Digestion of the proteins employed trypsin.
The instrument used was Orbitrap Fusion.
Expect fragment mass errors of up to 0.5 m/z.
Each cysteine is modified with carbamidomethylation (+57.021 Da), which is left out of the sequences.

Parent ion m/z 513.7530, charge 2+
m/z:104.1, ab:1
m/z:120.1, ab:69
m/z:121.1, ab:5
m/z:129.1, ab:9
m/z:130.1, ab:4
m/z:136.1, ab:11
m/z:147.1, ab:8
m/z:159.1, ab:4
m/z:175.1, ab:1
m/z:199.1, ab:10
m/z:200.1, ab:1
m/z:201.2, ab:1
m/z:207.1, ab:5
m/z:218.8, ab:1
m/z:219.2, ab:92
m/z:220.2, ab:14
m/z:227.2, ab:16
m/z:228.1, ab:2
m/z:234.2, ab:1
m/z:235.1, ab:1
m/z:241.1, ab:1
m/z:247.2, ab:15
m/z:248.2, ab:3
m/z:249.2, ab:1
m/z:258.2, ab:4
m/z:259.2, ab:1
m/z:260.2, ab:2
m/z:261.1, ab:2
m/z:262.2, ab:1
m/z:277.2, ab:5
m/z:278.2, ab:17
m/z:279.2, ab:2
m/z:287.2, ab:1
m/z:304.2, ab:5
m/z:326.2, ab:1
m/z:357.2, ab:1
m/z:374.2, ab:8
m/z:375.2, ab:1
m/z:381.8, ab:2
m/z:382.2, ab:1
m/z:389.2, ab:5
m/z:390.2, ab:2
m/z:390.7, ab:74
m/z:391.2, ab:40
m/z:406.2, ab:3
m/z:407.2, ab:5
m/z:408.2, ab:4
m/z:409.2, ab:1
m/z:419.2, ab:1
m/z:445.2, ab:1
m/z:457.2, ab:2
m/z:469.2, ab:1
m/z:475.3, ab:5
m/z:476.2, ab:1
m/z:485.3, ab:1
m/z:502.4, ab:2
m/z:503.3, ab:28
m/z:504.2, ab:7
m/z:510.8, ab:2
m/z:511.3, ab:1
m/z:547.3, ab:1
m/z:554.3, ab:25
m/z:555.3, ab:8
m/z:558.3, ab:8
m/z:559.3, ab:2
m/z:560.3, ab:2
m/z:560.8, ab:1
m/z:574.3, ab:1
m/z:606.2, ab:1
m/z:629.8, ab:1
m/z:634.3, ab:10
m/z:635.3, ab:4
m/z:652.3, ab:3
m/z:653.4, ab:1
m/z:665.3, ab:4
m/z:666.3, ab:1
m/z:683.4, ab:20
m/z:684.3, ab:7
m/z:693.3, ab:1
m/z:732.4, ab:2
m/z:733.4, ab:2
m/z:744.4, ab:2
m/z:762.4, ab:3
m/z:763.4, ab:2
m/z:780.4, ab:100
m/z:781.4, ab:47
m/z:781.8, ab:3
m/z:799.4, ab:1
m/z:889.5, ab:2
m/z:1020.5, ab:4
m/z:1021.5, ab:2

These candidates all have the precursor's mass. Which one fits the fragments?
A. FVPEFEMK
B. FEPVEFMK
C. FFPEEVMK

FVPEFEMK, candidate A. The number of matched b and y ions is 9 for A, 6 for B and 4 for C.

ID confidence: secure
Peak assignments:
| m/z | ion |
|---|---|
| 780.4 | y6 |
| 219.2 | a2 |
| 390.7 | y6 2+ |
| 781.4 | y6 iso1 |
| 554.3 | y4 |
| 683.4 | y5 |
| 278.2 | y2 |
| 247.2 | b2 |
| 129.1 | y1-H2O |
| 555.3 | y4 iso1 |
| 147.1 | y1 |
| 684.3 | y5 iso1 |
| 407.2 | y3 |
| 389.2 | y3-H2O |
| 665.3 | y5-H2O |
| 762.4 | y6-H2O |
| 260.2 | y2-H2O |
| 763.4 | y6-H2O iso1 |